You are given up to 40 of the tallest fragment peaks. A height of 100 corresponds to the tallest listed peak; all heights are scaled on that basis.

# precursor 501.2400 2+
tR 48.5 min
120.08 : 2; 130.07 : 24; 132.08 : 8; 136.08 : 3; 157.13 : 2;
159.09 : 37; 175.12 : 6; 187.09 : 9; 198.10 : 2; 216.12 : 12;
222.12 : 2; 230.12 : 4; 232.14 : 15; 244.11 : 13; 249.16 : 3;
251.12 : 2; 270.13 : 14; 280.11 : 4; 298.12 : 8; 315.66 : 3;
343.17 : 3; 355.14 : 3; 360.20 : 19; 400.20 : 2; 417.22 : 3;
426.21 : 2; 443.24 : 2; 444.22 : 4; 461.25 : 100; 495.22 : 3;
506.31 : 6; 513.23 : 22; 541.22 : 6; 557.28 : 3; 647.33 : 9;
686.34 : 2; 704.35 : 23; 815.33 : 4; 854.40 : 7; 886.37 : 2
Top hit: DAGAEPTQGR (prob. 85%)
PTMs: none | Formula: C39H64N14O17 | Matched intensity: 38% | Bond coverage: 4 of 9 | Measured neutral mass: 1000.465 Da | Order not fixed by the main ion series: D1-P6
Fragment ions: 175.12 y1; 232.14 y2; 360.20 y3; 461.25 y4; 343.17 y3-NH3; 443.24 y4-H2O; 444.22 y4-NH3

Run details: Taxon: Homo sapiens. The data were collected using HCD fragmentation.